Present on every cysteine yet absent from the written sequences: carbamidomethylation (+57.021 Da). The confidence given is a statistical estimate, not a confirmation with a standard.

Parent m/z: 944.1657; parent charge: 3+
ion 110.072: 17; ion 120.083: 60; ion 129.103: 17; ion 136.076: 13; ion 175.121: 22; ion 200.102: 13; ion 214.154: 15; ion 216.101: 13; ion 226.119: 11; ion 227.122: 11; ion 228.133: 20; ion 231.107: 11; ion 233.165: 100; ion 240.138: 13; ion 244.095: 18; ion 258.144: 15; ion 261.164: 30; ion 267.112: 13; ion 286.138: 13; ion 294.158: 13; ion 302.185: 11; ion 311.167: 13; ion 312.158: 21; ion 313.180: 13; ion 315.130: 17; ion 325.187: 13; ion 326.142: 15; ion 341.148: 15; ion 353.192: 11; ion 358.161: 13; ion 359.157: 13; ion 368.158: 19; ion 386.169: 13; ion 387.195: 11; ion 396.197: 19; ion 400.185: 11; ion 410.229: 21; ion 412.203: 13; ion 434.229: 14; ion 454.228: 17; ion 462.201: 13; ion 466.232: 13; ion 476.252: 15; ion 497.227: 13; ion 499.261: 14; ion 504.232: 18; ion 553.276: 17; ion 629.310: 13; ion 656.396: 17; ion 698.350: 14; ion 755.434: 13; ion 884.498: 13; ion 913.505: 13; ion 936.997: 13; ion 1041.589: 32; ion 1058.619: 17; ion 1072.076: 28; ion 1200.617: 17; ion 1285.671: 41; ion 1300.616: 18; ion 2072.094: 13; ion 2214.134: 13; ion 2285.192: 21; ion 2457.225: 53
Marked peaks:
mz,ion
120.083,F immonium
175.121,y1
200.102,int AQ
216.101,int QS
233.165,a2
244.095,int GDA
258.144,int VAS
261.164,b2
286.138,int IGD
315.130,int GDAA
359.157,int VGSD
656.396,y6-NH3
936.997,y18²⁺
1041.589,y10-NH3
1058.619,y10
1072.076,y21²⁺
1200.617,y24²⁺
1285.671,y26²⁺
2072.094,y20
2214.134,y22
2285.192,y23
2457.225,y25
Proposed sequence: FLIGDAAAAQLQQSVGSDSQAVASALRR, 90%
Mods: none | Elemental formula: C120H200N38O41 | Bonds covered: 10 of 27 | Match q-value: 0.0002 | Precursor neutral mass: 2829.475 Da

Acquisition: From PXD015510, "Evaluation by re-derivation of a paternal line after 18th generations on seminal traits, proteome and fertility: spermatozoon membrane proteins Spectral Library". The sample was sourced from Oryctolagus cuniculus cuniculus. The study asks whether 18 generations of selection for daily growth in a paternal rabbit line changed seminal traits, seminal plasma and sperm proteome, and fertility, comparing two groups re-derived from vitrified embryos. This dataset is the spectral library for spermatozoon membrane proteins, built from a pool of all membrane samples. Conditions of this sample: strain: paternal line R; material: spermatozoa. The digest was prepared with trypsin. The peptides were measured on TripleTOF 5600.